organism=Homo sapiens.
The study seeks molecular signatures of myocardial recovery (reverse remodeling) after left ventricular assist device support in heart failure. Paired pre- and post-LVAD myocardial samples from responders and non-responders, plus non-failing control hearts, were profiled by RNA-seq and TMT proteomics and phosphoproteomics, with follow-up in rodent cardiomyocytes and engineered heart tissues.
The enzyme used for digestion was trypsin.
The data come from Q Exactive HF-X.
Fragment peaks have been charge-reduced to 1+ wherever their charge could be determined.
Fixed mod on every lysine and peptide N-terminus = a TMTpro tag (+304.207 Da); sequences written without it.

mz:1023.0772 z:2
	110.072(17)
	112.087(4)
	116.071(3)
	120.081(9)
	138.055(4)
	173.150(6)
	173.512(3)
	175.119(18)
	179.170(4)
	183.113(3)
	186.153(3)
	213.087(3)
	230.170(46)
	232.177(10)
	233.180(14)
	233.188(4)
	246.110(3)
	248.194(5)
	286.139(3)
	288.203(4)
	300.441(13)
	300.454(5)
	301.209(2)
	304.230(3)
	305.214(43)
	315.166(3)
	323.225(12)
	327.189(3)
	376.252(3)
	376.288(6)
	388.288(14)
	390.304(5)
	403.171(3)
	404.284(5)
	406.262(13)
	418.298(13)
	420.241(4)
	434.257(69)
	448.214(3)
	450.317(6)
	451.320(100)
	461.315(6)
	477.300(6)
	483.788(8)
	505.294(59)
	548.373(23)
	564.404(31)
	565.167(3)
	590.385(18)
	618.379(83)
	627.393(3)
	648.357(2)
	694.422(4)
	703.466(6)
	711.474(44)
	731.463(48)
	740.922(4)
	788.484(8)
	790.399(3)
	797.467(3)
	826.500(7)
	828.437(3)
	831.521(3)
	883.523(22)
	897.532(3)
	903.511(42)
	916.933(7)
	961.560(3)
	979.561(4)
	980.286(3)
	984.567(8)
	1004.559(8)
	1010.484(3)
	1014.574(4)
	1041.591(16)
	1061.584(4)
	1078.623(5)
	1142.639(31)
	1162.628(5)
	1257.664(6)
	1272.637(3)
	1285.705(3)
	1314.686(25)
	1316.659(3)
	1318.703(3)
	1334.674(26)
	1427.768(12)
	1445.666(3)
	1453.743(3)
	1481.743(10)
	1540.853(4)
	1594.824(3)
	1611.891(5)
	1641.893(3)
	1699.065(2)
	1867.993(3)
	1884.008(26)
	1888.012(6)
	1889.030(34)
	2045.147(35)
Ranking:
1. EALLGDTGTGDFLK	99%
Elemental formula: C79[13C]14H151N17[15N]4O29
Calculated monoisotopic mass: 2044.1338 Da
Mass error: +3.0 ppm
Share of listed intensity explained: 65%
Cleavages seen: 13 of 13
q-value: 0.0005
Taxon: Homo sapiens
Observed mass: 2044.140 Da
Residues whose order the peaks leave open: none
Peak annotations: imm. F at 120.081; int. LGD at 286.139; intact tag at 305.214; a1 at 406.262; b1 at 434.257; y1 at 451.320; a2 at 477.300; b2 at 505.294; y2 at 564.404; a3 at 590.385; b3 at 618.379; a4 at 703.466; y3 at 711.474; b4 at 731.463; b5 at 788.484; y4 at 826.500; y5 at 883.523; b6 at 903.511; y6 at 984.567; b7 at 1004.559; y7 at 1041.591; b8 at 1061.584; y8 at 1142.639; b9 at 1162.628; y9 at 1257.664; y10 at 1314.686; b11-H2O at 1316.659; b11 at 1334.674; y11 at 1427.768; a12 at 1453.743; b12 at 1481.743; y12 at 1540.853; b13 at 1594.824; y13 at 1611.891; prec at 2045.147